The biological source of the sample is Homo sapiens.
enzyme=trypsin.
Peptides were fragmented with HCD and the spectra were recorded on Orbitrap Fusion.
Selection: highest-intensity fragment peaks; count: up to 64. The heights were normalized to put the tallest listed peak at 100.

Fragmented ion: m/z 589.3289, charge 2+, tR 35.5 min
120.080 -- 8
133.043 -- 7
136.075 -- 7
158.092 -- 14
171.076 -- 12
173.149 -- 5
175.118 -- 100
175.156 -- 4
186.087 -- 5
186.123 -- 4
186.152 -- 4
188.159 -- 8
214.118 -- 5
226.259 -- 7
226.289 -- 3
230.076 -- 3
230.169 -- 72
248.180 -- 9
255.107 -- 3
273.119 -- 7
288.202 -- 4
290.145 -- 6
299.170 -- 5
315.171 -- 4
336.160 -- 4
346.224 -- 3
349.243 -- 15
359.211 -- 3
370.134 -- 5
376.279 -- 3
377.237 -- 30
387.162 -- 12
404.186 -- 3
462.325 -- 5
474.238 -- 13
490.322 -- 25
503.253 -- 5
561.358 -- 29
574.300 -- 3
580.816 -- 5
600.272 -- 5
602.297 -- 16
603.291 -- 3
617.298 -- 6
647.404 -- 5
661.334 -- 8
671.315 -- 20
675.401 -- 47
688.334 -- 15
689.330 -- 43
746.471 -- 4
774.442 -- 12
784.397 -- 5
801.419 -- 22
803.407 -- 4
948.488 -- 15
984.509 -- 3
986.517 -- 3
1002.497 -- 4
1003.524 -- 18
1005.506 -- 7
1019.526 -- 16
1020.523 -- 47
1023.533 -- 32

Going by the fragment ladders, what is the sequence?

Precursor m/z 589.3289, charge 2+, neutral mass 1176.643 Da.

Here is the y series, read from the C-terminus and starting from water plus a proton (19.018):
y1 175.118: +156.100 = R
y2 290.145: +115.027 = D
y3 404.186: +114.041 = N
y4 503.253: +99.067 = V
y5 617.298: +114.045 = N
y6 688.334: +71.036 = A
y7 801.419: +113.085 = L/I
What is left from the last y ion to MH+: 376.23 = F with the terminal +229.16

b series, N-terminal end first, starting from the mass of a proton (1.007):
b1 377.237: +376.230 = F with the terminal +229.16
b2 490.322: +113.085 = L/I
b3 561.358: +71.036 = A
b4 675.401: +114.043 = N

Spectrum assigned to (tmt)-FLANVNDR (calc. 1176.645 Da). The mass differences alone cannot distinguish L from I.

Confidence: 99%
Matched peaks: 175.12 = y1, 290.15 = y2, 404.19 = y3, 503.25 = y4, 617.30 = y5, 688.33 = y6, 801.42 = y7, 377.24 = b1, 490.32 = b2, 561.36 = b3, 675.40 = b4, 158.09 = y1-NH3, 273.12 = y2-NH3, 387.16 = y3-NH3, 600.27 = y5-NH3, 336.16 = y6-NH3++, 784.40 = y7-NH3, 986.52 = b7-NH3, 349.24 = a1, 462.33 = a2, 647.40 = a4, 580.82 = parent-NH3++, 186.09 = int(AN), 186.12 = int(NV-CO), 214.12 = int(NV), 230.08 = int(ND), 299.17 = int(LAN), 120.08 = imm(F), 230.17 = intact tag